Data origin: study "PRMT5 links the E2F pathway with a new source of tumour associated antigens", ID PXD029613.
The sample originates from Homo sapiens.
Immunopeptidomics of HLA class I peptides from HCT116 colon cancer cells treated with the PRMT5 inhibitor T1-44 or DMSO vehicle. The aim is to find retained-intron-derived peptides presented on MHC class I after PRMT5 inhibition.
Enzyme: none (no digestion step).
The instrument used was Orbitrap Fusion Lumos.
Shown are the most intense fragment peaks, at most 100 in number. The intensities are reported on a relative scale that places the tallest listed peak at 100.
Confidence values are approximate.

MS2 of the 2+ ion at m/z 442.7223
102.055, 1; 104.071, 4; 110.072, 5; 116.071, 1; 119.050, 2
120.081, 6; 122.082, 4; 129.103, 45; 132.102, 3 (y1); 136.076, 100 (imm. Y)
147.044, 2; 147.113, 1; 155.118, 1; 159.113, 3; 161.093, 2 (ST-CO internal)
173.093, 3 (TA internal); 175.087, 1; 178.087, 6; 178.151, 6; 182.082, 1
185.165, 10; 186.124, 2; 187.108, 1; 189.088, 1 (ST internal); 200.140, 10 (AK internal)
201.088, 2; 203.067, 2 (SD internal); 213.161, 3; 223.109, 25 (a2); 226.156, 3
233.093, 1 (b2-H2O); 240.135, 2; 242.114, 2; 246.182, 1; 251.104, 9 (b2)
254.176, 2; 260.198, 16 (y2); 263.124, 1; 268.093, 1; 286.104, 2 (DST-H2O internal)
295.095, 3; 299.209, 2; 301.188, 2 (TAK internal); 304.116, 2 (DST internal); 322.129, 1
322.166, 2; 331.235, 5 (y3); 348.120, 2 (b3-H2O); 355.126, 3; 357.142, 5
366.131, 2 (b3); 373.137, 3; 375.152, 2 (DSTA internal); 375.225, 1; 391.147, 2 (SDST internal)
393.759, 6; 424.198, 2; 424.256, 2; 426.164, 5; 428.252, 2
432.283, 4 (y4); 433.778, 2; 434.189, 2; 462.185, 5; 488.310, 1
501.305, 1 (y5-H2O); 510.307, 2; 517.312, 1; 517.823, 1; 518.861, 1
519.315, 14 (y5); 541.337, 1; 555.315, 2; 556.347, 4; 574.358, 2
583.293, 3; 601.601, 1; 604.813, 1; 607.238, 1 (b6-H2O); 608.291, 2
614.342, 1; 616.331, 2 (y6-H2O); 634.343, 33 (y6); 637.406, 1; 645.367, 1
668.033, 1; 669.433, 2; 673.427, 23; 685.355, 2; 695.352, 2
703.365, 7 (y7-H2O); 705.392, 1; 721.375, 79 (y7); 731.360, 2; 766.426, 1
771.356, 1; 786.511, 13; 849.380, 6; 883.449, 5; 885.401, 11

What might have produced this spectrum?
YSDSTAKL
Match confidence: 99%
Close rivals: -
Likely also present: VLGKIEKV, charge 2, m/z 443.29; its peaks: b2 213.161, y2 246.182, y3 375.225, y4 488.310, y6 673.427, y7 786.511